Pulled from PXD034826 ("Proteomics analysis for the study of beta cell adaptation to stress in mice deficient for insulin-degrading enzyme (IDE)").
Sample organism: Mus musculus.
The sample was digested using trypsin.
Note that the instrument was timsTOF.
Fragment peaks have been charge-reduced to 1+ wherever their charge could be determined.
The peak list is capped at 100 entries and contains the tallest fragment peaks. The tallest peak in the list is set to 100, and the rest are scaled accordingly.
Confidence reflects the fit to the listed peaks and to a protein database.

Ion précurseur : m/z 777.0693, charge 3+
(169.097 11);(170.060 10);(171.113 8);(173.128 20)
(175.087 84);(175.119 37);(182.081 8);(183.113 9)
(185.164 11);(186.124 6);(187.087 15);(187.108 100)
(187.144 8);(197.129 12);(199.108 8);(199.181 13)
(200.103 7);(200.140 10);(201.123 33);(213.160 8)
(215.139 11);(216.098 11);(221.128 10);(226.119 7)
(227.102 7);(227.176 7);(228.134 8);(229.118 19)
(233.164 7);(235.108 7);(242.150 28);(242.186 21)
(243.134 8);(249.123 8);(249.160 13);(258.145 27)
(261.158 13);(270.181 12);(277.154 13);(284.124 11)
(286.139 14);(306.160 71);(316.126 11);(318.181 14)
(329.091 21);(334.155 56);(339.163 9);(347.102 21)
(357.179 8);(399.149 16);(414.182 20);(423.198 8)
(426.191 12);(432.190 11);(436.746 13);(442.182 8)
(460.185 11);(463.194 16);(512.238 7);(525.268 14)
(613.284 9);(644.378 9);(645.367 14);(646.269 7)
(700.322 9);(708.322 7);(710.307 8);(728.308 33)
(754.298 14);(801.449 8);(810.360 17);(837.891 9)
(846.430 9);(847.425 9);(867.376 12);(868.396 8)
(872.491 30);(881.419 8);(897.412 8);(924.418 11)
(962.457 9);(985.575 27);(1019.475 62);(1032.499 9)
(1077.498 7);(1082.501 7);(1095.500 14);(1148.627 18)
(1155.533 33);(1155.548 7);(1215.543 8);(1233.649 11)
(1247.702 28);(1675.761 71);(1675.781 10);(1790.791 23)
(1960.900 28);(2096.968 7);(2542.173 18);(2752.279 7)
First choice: KGSITSVQAIYVPADDLTDPAPA 90%
Elemental formula: C103H165N25O36
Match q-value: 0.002
From protein: ATP synthase F(1) complex catalytic subunit beta, mitochondrial (Atp5f1b, P56480)
Residues: 351-373
Protein's organism: Mus musculus
Measured neutral mass: 2328.186 Da
Residues the ladder does not order: K1-G2, S3-Q8, P13-P20, P22-A23
Matched peaks: y2 +PA (187.11) | y3 +A (258.15) | y11 (1082.50) | b2 +KG (186.12) | b8 (801.45) | b9 +A (872.49) | b9++ (436.75) | b10 +I (985.58) | b11 +Y (1148.63) | b12 +V (1247.70) | b2-NH3 (169.10)